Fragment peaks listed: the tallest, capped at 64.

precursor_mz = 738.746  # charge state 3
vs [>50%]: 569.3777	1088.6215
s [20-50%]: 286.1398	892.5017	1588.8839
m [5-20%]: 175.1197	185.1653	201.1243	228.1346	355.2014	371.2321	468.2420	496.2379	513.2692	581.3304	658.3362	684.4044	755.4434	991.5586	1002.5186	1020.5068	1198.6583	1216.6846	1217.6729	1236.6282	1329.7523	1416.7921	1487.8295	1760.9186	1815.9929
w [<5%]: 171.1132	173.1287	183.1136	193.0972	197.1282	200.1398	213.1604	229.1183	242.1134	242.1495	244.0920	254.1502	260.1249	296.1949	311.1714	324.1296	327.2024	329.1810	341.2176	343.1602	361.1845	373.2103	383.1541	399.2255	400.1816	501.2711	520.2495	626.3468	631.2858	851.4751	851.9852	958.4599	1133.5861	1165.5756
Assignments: 175.1197 y1, 569.3777 y5, 684.4044 y6, 755.4434 y7, 892.5017 y8, 991.5586 y9, 1088.6215 y10, 1216.6846 y11, 1329.7523 y12, 1416.7921 y13, 1487.8295 y14, 1588.8839 y15, 851.4751 y16++, 1815.9929 y17, 171.1132 b2, 286.1398 b3, 399.2255 b4, 513.2692 b5, 626.3468 b6, 1198.6583 y11-H2O, 496.2379 b5-NH3, 371.2321 a4, 173.1287 internal-SI-CO, 183.1136 internal-SI-H2O, 197.1282 internal-PV, 200.1398 internal-LN-CO, 201.1243 internal-SI, 228.1346 internal-LN, 229.1183 internal-DL, 242.1134 internal-TAS-H2O, 242.1495 internal-IQ, 260.1249 internal-TAS, 311.1714 internal-NLT-H2O, 324.1296 internal-HAD, 329.1810 internal-NLT, 341.2176 internal-LNL, 343.1602 internal-DLN, 373.2103 internal-LTAS, 400.1816 internal-GDLN, 520.2495 internal-PVHAD
Peptide candidates:
#1 LGDLNLTASIQPVHADPAILR (0.99)
Molecular formula: C98H164N28O30 | Share of listed intensity explained: 80% | Cleavages seen: 16 of 20 | Stretches of unproven order: L1-G2, P17-L20

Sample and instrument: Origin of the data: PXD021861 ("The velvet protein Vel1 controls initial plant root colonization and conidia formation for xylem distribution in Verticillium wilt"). The sample comes from Verticillium dahliae JR2. The sample: strain: JR2; material: mycelium; medium: potato dextrose medium; time: 72 h growth; extract: GFP-Trap affinity pull-down. The sample was digested using trypsin. The data come from Q Exactive HF. Fragments with a clear isotope pattern were recalculated as singly charged ions.